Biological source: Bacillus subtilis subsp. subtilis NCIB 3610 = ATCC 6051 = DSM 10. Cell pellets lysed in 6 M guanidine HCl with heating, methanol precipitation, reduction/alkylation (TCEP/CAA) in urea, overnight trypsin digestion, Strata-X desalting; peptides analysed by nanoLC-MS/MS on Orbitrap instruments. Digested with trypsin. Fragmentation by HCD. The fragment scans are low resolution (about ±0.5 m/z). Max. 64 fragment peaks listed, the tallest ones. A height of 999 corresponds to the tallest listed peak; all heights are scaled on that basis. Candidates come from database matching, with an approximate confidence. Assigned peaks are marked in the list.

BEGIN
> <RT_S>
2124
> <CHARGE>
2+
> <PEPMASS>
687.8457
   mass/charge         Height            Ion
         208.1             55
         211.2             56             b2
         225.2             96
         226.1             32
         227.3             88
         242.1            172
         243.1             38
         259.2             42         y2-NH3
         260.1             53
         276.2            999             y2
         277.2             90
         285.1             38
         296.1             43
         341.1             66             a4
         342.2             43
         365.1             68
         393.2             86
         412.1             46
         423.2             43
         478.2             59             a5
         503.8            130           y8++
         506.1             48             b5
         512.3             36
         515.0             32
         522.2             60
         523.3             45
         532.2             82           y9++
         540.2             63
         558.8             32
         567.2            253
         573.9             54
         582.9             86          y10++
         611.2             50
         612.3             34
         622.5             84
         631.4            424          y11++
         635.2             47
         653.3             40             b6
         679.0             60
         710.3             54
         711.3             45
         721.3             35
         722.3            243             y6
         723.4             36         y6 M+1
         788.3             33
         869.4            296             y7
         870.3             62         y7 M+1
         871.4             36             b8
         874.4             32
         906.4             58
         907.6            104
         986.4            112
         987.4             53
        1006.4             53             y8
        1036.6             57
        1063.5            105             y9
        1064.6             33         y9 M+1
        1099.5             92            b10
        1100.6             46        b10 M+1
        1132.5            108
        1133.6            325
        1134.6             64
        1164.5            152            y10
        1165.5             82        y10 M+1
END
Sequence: IPTGHFSMLDTR
Conf.: 0.99
Alternatives: n/a
Mods: none | Elemental formula: C60H95N17O18S | Precursor mass error: +0.5 ppm | Matched intensity: 53% | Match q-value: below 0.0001 | Protein: Uncharacterized aromatic compound monooxygenase YhjG (yhjG, O07561) | Location: 72-83 | Taxon: Bacillus subtilis | Precursor neutral mass: 1373.677 Da